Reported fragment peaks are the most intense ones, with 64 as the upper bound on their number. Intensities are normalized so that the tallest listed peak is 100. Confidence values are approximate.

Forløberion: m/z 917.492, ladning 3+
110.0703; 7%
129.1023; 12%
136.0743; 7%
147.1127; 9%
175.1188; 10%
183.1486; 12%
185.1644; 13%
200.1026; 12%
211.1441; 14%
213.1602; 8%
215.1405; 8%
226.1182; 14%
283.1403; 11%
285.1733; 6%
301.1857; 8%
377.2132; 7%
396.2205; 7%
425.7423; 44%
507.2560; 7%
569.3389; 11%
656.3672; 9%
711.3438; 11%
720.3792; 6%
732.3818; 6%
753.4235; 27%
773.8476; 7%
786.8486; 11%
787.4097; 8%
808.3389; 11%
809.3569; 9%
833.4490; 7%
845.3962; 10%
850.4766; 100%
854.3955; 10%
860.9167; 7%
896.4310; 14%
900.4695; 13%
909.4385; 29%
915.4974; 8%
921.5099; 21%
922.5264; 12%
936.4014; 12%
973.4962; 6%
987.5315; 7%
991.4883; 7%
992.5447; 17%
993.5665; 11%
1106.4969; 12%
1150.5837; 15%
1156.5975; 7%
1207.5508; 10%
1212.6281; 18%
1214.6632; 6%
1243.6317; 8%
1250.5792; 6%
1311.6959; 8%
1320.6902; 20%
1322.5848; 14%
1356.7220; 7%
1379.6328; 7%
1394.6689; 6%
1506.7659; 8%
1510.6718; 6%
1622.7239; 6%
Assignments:
175.12  y1 +R
569.34  y5
285.17  y5^2
656.37  y6 +S
753.42  y7 +P
377.21  y7^2
850.48  y8 +P
425.74  y8^2
921.51  y9 +A
992.54  y10 +A
1212.63  y12 +GY
973.50  b9
1311.70  b12 +PLQ
720.38  b13^2 +Q
833.45  y8-NH3
507.26  b5-H2O
215.14  a2
183.15  int. PL-CO
211.14  int. PL
226.12  int. PQ
283.14  int. GPQ
396.22  int. LGPQ
110.07  imm H
136.07  imm Y
Shortlist: {"ELGPQPLTHPLQQVGYAAPPSPPLSR": "high"}
Modifications: none
Elemental formula: C125H196N34O36
Calculated mass: 2749.4551 Da
From protein: Extracellular matrix protein 1 (ECM1, A0ABI0P3X9)
Protein's organism: Bos taurus

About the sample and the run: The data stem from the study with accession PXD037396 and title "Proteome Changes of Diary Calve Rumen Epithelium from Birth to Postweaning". The origin of the sample is Bos taurus. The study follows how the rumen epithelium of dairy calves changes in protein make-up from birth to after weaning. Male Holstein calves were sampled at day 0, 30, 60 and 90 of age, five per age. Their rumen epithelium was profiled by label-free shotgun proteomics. Protease for the digest: trypsin. These are HCD spectra acquired on Q Exactive HF.